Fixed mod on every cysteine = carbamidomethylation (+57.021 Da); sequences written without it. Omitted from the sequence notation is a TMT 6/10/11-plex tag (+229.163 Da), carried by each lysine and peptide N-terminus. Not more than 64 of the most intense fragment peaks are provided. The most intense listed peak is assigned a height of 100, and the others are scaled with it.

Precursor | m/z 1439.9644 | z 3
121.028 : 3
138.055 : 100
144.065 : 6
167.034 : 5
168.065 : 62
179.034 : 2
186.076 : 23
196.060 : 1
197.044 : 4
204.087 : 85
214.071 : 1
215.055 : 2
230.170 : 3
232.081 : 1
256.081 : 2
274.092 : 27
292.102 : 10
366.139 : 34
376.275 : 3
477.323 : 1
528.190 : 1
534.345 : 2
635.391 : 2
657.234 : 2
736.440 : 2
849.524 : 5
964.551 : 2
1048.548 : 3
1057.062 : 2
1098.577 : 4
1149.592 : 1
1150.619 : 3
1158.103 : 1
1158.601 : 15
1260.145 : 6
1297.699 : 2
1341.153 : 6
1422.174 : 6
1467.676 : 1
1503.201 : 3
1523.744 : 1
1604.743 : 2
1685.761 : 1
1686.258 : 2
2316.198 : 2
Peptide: GN[+2204.7724]QTWFWDLTTGTK [strong]
Theoretical neutral mass: 4316.8770 Da
Intensity explained: 89%
Cleavages seen: 8 of 13
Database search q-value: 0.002
Precursor neutral mass: 4316.871 Da
Order taken from the database: G1-W5, F6-W7
Peak labels: y1 at 376.275, y2 at 477.323, y3 at 534.345, y4 at 635.391, y5 at 736.440, y6 at 849.524, y7 at 964.551, y9 at 1297.699, HexNAc fragment oxonium at 138.055, HexNAc fragment oxonium at 144.065, HexNAc-2H2O oxonium at 168.065, HexNAc-H2O oxonium at 186.076, HexNAc oxonium at 204.087, NeuAc-H2O oxonium at 274.092, NeuAc oxonium at 292.102, HexHexNAc oxonium at 366.139, Hex2HexNAc oxonium at 528.190, HexHexNAcNeuAc oxonium at 657.234, Y0^2 at 1057.062, Y1^2 at 1158.601, Y2^2 at 1260.145, Y3^2 at 1341.153, Y1 at 2316.198, cleaved tag at 230.170

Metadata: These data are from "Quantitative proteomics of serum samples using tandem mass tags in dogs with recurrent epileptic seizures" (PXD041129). Material from Canis lupus was analysed. Sample conditions: material: serum. The proteins underwent trypsin digestion. The instrument was Q Exactive.